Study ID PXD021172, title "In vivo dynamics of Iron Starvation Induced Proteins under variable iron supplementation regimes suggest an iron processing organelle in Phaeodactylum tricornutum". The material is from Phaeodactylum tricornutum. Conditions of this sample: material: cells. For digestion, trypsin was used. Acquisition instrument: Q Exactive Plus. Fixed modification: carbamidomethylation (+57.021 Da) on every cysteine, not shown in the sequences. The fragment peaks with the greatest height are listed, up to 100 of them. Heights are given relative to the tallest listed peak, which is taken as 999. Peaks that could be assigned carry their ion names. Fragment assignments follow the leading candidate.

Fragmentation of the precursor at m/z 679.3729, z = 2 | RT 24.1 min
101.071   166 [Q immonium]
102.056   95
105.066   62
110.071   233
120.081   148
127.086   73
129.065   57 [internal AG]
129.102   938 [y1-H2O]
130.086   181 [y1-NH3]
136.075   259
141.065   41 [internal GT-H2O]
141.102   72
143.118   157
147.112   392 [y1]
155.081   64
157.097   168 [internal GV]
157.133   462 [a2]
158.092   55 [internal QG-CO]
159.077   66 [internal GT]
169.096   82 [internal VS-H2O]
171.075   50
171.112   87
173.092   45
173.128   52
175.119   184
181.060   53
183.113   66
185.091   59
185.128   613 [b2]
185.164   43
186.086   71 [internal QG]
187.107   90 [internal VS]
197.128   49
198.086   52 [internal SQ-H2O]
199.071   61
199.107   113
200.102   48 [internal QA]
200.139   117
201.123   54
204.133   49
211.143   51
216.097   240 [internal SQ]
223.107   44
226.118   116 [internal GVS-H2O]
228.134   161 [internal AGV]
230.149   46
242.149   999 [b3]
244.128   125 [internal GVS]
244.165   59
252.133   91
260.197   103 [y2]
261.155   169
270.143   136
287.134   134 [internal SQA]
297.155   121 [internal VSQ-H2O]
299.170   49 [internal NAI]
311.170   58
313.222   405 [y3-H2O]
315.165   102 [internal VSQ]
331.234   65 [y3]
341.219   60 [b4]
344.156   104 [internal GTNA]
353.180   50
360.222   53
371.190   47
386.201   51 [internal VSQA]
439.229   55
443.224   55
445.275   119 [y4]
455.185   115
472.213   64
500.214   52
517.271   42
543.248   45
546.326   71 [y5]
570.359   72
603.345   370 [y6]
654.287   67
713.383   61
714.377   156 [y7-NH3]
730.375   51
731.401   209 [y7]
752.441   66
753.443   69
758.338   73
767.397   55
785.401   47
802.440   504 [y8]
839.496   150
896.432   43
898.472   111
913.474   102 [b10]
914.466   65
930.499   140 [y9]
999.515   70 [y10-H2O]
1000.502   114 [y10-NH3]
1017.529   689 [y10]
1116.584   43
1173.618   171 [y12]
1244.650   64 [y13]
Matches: {"IAGVSQAQGTNAIK": 0.99}
Modified residues: none; Mass error: -3.6 ppm; Intensity explained: 67%; Bond coverage: 13 of 13; Taxon: Phaeodactylum tricornutum; Measured neutral mass: 1356.731 Da